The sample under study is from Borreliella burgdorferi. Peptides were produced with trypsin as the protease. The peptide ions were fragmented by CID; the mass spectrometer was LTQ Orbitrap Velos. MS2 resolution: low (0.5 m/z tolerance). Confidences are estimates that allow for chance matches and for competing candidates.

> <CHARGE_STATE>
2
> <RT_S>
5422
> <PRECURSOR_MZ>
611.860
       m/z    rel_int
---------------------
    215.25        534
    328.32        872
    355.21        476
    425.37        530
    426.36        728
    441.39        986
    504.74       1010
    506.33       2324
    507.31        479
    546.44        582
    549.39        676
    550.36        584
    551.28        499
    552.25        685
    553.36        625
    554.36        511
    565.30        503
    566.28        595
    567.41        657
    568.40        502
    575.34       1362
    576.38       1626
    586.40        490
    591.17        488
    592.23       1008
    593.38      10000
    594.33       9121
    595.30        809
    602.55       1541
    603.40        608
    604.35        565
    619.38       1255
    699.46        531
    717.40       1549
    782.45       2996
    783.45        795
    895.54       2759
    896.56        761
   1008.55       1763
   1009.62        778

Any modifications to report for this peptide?
No modifications to list.

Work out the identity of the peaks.
y6: 782.45
y7: 895.54
y4: 506.33
y8: 1008.55
a5: 576.38
b6: 717.40
y5: 619.38
y8(2+): 504.74
b4: 441.39
b3: 328.32
y6 13C: 783.45
y8 13C: 1009.62
y7 13C: 896.56
b5: 604.35
b2: 215.25
b6-H2O: 699.46
b5-H2O: 586.40
y4 13C: 507.31

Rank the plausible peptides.
TLIIYLPFSR
Confidence: confident

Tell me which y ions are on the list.
y4, y5, y6, y7 and y8.

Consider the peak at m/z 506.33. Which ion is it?
The peak at m/z 506.33 comes from y4, that is, the last 4 residues (PFSR), charge 1+.